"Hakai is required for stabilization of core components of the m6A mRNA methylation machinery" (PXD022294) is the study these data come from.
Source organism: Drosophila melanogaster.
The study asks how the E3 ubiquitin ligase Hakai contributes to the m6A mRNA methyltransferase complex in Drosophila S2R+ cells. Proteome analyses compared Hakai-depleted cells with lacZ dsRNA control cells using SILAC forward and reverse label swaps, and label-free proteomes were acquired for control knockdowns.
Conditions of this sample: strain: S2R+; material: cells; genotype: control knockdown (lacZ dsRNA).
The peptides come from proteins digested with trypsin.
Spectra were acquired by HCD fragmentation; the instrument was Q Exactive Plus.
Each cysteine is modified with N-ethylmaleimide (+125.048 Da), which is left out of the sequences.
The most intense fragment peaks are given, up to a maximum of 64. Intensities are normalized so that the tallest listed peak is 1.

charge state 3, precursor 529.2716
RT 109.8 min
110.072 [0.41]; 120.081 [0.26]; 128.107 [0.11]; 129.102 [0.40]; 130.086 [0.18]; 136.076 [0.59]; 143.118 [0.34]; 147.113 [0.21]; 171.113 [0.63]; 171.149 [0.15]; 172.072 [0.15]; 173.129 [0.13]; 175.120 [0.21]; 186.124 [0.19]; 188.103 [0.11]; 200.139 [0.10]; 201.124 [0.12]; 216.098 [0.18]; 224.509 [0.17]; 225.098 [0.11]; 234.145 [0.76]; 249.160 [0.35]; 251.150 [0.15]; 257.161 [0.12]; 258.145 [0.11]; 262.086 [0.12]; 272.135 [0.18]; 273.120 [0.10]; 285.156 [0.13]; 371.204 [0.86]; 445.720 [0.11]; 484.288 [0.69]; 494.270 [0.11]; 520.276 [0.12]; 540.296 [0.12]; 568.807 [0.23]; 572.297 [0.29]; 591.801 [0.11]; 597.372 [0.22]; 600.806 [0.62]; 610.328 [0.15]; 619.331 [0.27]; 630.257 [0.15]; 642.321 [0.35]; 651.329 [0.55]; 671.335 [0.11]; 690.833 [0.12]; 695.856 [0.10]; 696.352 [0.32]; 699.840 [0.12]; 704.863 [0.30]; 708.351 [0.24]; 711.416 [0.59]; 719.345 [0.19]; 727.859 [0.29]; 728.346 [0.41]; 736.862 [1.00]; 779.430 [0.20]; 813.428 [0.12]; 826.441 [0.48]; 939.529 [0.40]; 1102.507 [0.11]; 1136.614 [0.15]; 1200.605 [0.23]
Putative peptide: IGNTGGM(+15.99)LDNILHSK (confidence 99%)
Theoretical neutral mass: 1584.7930 Da
Precursor error: -0.0 ppm
Backbone bonds with an ion: 13 of 14
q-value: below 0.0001
Measured neutral mass: 1584.793 Da
Peaks accounted for:
110.072 [0.41] = immonium H; 120.081 [0.26] = none; 128.107 [0.11] = none; 129.102 [0.40] = y1-H2O; 130.086 [0.18] = y1-NH3; 136.076 [0.59] = none; 143.118 [0.34] = a2; 147.113 [0.21] = y1; 171.113 [0.63] = b2; 171.149 [0.15] = none; 172.072 [0.15] = internal GN; 173.129 [0.13] = none; 175.120 [0.21] = none; 186.124 [0.19] = none; 188.103 [0.11] = internal NT-CO; 200.139 [0.10] = none; 201.124 [0.12] = none; 216.098 [0.18] = internal NT; 224.509 [0.17] = none; 225.098 [0.11] = internal HS; 234.145 [0.76] = y2; 249.160 [0.35] = none; 251.150 [0.15] = internal LH; 257.161 [0.12] = a3; 258.145 [0.11] = none; 262.086 [0.12] = internal GGM(+15.99); 272.135 [0.18] = none; 273.120 [0.10] = internal GNT; 285.156 [0.13] = b3; 371.204 [0.86] = y3; 445.720 [0.11] = none; 484.288 [0.69] = y4; 494.270 [0.11] = none; 520.276 [0.12] = none; 540.296 [0.12] = y10-CH4SO^2; 568.807 [0.23] = y11-CH4SO^2; 572.297 [0.29] = y10^2; 591.801 [0.11] = y11-H2O^2; 597.372 [0.22] = y5; 600.806 [0.62] = y11^2; 610.328 [0.15] = none; 619.331 [0.27] = y12-CH4SO^2; 630.257 [0.15] = b7-NH3; 642.321 [0.35] = y12-H2O^2; 651.329 [0.55] = y12^2; 671.335 [0.11] = none; 690.833 [0.12] = none; 695.856 [0.10] = none; 696.352 [0.32] = none; 699.840 [0.12] = y13-NH3^2; 704.863 [0.30] = y14-CH4SO^2; 708.351 [0.24] = y13^2; 711.416 [0.59] = y6; 719.345 [0.19] = none; 727.859 [0.29] = y14-H2O^2; 728.346 [0.41] = y14-NH3^2; 736.862 [1.00] = y14^2; 779.430 [0.20] = none; 813.428 [0.12] = none; 826.441 [0.48] = y7; 939.529 [0.40] = y8; 1102.507 [0.11] = none; 1136.614 [0.15] = y11-CH4SO; 1200.605 [0.23] = y11